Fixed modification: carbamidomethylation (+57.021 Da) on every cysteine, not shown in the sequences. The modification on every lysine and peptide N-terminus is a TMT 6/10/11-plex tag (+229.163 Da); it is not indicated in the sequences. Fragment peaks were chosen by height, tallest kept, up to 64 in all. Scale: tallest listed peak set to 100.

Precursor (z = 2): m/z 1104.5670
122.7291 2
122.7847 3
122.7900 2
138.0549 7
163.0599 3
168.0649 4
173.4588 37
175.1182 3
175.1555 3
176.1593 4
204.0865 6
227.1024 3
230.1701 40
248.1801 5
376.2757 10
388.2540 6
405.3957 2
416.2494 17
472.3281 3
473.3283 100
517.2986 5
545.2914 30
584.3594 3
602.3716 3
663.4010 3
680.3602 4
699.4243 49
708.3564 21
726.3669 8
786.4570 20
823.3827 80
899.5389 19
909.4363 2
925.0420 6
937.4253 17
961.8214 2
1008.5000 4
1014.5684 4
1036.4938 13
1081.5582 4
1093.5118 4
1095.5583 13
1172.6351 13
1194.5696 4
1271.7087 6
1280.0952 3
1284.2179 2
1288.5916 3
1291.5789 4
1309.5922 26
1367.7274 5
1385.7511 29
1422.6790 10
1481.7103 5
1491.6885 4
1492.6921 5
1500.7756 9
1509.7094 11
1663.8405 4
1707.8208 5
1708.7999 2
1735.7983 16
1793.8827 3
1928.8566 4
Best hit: WEYN[Deamidated]NVGTDLSPEPK
Chance of being right: 99%
Other candidates: n/a
Calculated mass: 2207.1152 Da | Precursor error: +1.9 ppm | Explained intensity: 83% | Measured neutral mass: 2207.119 Da
Annotated peaks: int PE (227.1024), intact tag (230.1701), y1 (376.2757), a1 (388.2540), b1 (416.2494), y2 (473.3283), a2 (517.2986), b2 (545.2914), y3-H2O (584.3594), y3 (602.3716), a3 (680.3602), y4 (699.4243), b3 (708.3564), y5 (786.4570), b4 (823.3827), y6 (899.5389), a5 (909.4363), b5 (937.4253), a6 (1008.5000), y7 (1014.5684), b6 (1036.4938), b7 (1093.5118), precursor-H2O++ (1095.5583), y9 (1172.6351), b8 (1194.5696), y10 (1271.7087), b9-H2O (1291.5789), b9 (1309.5922), y11-H2O (1367.7274), y11 (1385.7511), b10 (1422.6790), a11 (1481.7103), b11-H2O (1491.6885), b11-NH3 (1492.6921), y12 (1500.7756), b11 (1509.7094), y13 (1663.8405), b13 (1735.7983)

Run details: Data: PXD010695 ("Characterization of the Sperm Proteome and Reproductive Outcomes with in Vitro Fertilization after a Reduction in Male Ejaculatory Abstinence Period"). Source species: Homo sapiens. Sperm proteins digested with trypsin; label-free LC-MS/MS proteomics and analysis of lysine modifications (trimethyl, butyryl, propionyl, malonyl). Sample details: material: sperm from semen; clinical group: normal. Protease: trypsin. Data were collected with HCD fragmentation on Orbitrap Fusion.